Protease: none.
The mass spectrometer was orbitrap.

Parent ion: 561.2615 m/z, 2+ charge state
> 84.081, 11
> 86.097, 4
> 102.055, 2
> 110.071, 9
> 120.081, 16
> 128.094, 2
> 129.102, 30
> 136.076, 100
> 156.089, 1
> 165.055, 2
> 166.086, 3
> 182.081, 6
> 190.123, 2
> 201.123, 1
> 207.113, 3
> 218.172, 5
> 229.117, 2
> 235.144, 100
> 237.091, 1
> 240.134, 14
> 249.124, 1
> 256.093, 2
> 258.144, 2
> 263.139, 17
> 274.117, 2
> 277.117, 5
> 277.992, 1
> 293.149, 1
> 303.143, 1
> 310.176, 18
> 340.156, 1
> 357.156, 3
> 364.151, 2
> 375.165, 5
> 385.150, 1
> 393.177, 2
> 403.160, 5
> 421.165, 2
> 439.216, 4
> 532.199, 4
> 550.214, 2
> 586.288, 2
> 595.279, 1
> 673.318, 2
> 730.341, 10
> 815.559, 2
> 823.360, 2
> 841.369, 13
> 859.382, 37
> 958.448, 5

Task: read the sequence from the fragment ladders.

The precursor at m/z 561.2615, charge 2+, has a neutral mass of 1120.508 Da.

y-ion series, C-terminus onward, starting at 19.018 (water plus a proton):
y1 182.081: +163.063 = Y
y2 310.176: +128.095 = K
y3 439.216: +129.040 = E
y4 586.288: +147.072 = F
y5 673.318: +87.030 = S
y6 730.341: +57.023 = G
y7 859.382: +129.041 = E
y8 958.448: +99.066 = V
Whole peptide (MH+) minus the last y ion: 163.07 = Y

The peptide in the match is YVEGSFEKY, at 1120.508 Da by calculation.

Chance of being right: 99%
Ions assigned:
y1 +Y	182.08
y2 +K	310.18
y3 +E	439.22
y4 +F	586.29
y5 +S	673.32
y6 +G	730.34
y7 +E	859.38
y8 +V	958.45
b2 +YV	263.14
y2-NH3	293.15
y6-NH3++	357.16
y7-H2O	841.37
a2	235.14
internal VE-CO	201.12
internal VE	229.12
internal EK-H2O	240.13
internal FE-CO	249.12
internal EK	258.14
internal FE	277.12
internal SFE	364.15
immonium K-NH3	84.08
immonium E	102.06
immonium F	120.08
immonium Y	136.08